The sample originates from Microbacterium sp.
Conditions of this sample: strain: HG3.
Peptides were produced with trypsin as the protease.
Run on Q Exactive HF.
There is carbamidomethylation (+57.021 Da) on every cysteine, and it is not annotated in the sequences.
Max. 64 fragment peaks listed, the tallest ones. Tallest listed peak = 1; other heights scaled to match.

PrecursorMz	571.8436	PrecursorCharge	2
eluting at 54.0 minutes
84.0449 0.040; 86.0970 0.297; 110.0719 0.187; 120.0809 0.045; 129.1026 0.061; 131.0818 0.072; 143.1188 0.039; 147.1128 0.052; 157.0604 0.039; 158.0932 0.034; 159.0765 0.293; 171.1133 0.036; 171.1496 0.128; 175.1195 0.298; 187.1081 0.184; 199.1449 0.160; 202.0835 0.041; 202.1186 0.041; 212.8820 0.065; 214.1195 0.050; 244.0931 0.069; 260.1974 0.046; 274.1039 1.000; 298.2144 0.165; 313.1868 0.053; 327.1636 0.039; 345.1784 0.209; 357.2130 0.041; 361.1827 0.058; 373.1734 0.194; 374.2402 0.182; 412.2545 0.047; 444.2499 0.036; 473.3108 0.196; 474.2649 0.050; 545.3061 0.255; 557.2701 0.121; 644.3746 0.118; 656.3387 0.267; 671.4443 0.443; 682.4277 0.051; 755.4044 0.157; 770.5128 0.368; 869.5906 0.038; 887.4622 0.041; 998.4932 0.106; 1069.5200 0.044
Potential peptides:
* TGDVVVVVNIK	0.99
Modified residues: none
Elemental formula: C51H91N13O16
Theoretical neutral mass: 1141.6707 Da
Error: +1.7 ppm
Share of listed intensity explained: 62%
Cleavages seen: 8 of 10
Neutral mass: 1141.673 Da
Stretches of unproven order: T1-G2
Assignments:
m/z 274.1039: b3
m/z 671.4443: y6
m/z 770.5128: y7
m/z 86.0970: Imm-L/I
m/z 159.0765: b2
m/z 345.1784: a4
m/z 473.3108: y4
m/z 373.1734: b4
m/z 374.2402: y3
m/z 298.2144: VVV internal
m/z 199.1449: VV internal
m/z 171.1496: VV-CO internal
m/z 131.0818: a2
m/z 129.1026: y1-H2O
m/z 313.1868: VVN internal
m/z 147.1128: y1
m/z 214.1195: VN internal
m/z 412.2545: VVVN internal
m/z 260.1974: y2
m/z 357.2130: y3-NH3
m/z 869.5906: y8
Probably mixed in: GRDVEVVAGDAVAIADR/3 at m/z 571.64, with y1 175.1195, y3 361.1827, y4 474.2649, y5 545.3061, b5 557.2701, y6 644.3746, b6 656.3387, b7 755.4044, y9 887.4622, b10 998.4932